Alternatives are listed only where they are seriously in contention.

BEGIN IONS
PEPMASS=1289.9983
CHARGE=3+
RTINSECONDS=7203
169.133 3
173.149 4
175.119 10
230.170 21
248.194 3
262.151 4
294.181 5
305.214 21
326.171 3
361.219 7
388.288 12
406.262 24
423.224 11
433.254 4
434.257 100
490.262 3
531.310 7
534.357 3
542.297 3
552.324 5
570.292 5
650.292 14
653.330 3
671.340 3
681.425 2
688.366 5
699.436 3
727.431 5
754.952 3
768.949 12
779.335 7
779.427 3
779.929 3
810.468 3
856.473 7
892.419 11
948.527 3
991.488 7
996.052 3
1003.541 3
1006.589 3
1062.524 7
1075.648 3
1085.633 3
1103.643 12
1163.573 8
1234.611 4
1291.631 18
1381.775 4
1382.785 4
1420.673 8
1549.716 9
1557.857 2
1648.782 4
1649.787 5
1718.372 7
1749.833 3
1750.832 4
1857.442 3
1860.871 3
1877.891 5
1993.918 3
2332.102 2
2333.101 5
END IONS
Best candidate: (tmtpro)-EPPVEFTK(tmtpro)PLEDQTVEEGATAVLEC(cam)EVSR (confidence 99%)
PTMs: a TMTpro tag on the N-terminus, a TMTpro tag on K8 and carbamidomethylation on C25
Monoisotopic mass: 3866.9745 Da
Mass error: -0.4 ppm
Intensity explained: 77%
Backbone bonds with an ion: 23 of 28
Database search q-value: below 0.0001
Taxon: Homo sapiens
Measured neutral mass: 3866.973 Da
Residues the ladder does not order: P3-V4, T7-K8, P9-D12
Identified fragments: 175.12 = y1 | 262.15 = y2 | 361.22 = y3 | 490.26 = y4 | 650.29 = y5 | 779.34 = y6 | 892.42 = y7 | 991.49 = y8 | 1062.52 = y9 | 1163.57 = y10 | 1234.61 = y11 | 1291.63 = y12 | 1420.67 = y13 | 1549.72 = y14 | 1648.78 = y15 | 1749.83 = y16 | 1877.89 = y17 | 2332.10 = y21 | 434.26 = b1 | 531.31 = b2 | 727.43 = b4 | 856.47 = b5 | 1003.54 = b6 | 768.95 = b8^2 | 996.05 = b12^2 | 1860.87 = y17-NH3 | 406.26 = a1 | 699.44 = a4 | 294.18 = PPV internal | 326.17 = PVE internal | 423.22 = PPVE internal | 534.36 = TK(tmtpro) internal | 570.29 = PPVEF internal | 671.34 = PPVEFT internal | 681.43 = FTK(tmtpro) internal | 810.47 = EFTK(tmtpro) internal | 1006.59 = PVEFTK(tmtpro) internal | 305.21 = intact tag | 1649.79 = y15 M+1 | 1750.83 = y16 M+1 | 2333.10 = y21 M+1

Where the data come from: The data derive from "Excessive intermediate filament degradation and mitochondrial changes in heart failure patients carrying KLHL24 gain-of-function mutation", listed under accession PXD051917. Organism: Homo sapiens. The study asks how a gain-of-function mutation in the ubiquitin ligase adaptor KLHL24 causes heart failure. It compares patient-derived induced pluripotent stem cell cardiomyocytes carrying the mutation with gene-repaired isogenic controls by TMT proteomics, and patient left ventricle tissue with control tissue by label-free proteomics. Proteins were cut into peptides with trypsin. Instrument: Orbitrap Exploris 480 (fragmentation by HCD).